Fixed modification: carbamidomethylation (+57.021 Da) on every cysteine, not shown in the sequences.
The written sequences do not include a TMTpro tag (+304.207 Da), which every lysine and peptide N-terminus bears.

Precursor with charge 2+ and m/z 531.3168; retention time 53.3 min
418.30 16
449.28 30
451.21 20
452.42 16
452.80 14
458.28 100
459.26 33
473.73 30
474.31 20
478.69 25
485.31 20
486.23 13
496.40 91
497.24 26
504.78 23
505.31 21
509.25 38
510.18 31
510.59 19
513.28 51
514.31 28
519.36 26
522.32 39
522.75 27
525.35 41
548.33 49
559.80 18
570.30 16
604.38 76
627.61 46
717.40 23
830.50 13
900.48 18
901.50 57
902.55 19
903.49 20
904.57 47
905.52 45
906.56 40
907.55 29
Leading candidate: SPDIIGR - 85%
Elemental formula: C40[13C]7H81N11[15N]2O14 | Precursor error: -1.0 ppm | Explained intensity: 22% | Cleavages seen: 3 of 6 | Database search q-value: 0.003 | From protein: ABC transport protein BldKB (KY5_5222c, A0A291QEL2) | Location: 393-399 | Organism: Streptomyces formicae | Measured neutral mass: 1060.619 Da
Annotated peaks: {"458.28": "y4", "604.38": "b3", "522.32": "prec-H2O++", "459.26": "y4 isotope", "717.40": "b4", "830.50": "b5"}

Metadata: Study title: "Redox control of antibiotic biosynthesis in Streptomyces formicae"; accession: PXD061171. Sample origin: Streptomyces formicae. The sample was digested using trypsin. These are CID spectra acquired on Orbitrap Eclipse. Expect fragment mass errors of up to 0.5 m/z.